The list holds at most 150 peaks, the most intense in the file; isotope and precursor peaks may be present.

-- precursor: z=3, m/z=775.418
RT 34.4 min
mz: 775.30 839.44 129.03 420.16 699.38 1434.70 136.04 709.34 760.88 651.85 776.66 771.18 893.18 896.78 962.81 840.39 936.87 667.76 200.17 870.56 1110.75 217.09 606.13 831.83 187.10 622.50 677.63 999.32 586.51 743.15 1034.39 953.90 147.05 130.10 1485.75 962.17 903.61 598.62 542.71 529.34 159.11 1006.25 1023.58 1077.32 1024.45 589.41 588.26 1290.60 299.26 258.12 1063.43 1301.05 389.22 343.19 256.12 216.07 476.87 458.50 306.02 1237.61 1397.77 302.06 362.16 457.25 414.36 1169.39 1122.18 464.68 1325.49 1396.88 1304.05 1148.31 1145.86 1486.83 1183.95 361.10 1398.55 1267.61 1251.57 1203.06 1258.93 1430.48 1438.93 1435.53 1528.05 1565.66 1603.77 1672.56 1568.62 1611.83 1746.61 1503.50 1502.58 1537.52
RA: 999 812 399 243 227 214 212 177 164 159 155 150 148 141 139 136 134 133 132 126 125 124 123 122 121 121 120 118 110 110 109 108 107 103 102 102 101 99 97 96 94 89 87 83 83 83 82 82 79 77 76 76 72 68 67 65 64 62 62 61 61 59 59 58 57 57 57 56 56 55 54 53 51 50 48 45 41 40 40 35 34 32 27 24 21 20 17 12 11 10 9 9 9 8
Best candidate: KAPGTQMLTAGSASALPGVGPREK
ID confidence: confident
Molecular formula: C99H170N30O32S
Theoretical neutral mass: 2323.2318 Da
Backbone bonds with an ion: 10 of 23
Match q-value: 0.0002
Source protein: Oxysterol-binding protein (Osbpl7, A2A716)
Position in protein: 155-178
Organism: Mus musculus
Order not fixed by the main ion series: K1-A2, P3-T9, A10-A13, P17-G18, P21-E23
Fragment ions:
y(1)-H2O: 129.03
y(1): 147.05
b(2): 200.17
y(2)-H2O: 258.12
y(6)^2+: 343.19
y(8)^2+: 420.16
b(9)^2+: 464.68
y(9)^2+: 476.87
y(4): 529.34
y(5): 586.51
y(22)^3+: 709.34
y(8): 839.44
y(8) isotope: 840.39
y(10): 1023.58
y(22)^2+: 1063.43
y(11): 1110.75
y(15): 1396.88
b(16): 1485.75
b(16) isotope: 1486.83

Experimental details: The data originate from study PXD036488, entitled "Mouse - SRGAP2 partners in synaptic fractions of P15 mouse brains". Material from Mus musculus was analysed. Sample conditions: strain: Swiss; material: brain synaptic membrane fraction; time: postnatal day 15; extract: co-immunoprecipitation, on-bead tryptic digest. Digestion enzyme: trypsin. Recorded with HCD fragmentation (instrument: Orbitrap Fusion). MS2 resolution: low (0.5 m/z tolerance).